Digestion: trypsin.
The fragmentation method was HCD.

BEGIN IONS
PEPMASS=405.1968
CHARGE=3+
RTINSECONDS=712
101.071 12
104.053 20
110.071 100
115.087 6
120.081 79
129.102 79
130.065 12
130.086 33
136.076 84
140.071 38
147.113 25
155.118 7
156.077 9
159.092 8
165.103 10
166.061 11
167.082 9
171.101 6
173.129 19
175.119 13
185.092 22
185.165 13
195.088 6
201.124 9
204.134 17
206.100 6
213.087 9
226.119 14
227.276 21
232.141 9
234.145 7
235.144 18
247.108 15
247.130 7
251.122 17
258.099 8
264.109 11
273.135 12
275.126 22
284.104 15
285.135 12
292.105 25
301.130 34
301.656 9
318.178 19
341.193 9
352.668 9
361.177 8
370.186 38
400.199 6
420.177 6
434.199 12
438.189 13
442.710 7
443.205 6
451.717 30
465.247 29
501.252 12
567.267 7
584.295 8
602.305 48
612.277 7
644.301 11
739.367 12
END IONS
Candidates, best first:
1) (pyro)-QTVYHHFGNK, near certain
Chemical formula: C56H76N16O15 | Theoretical neutral mass: 1212.5676 Da | Explained intensity: 65% | Backbone bonds with an ion: 7 of 9 | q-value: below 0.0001 | Precursor neutral mass: 1212.569 Da | Residues whose order the peaks leave open: Q1-T2, G8-N9
Peak assignments: 101.071 Q immonium, 110.071 H immonium, 120.081 F immonium, 129.102 y1-H2O, 130.086 y1-NH3, 136.076 Y immonium, 147.113 y1, 173.129 internal TV-CO, 185.092 a2, 201.124 internal TV, 213.087 b2, 247.130 internal HH-CO, 273.135 internal YH-CO, 275.126 internal HH, 285.135 internal HF, 301.130 internal YH, 301.656 y5 2+, 318.178 y3, 370.186 y6 2+, 400.199 internal VYH, 438.189 internal YHH, 443.205 y7-NH3 2+, 451.717 y7 2+, 465.247 y4, 501.252 y8 2+, 602.305 y5, 612.277 b5, 739.367 y6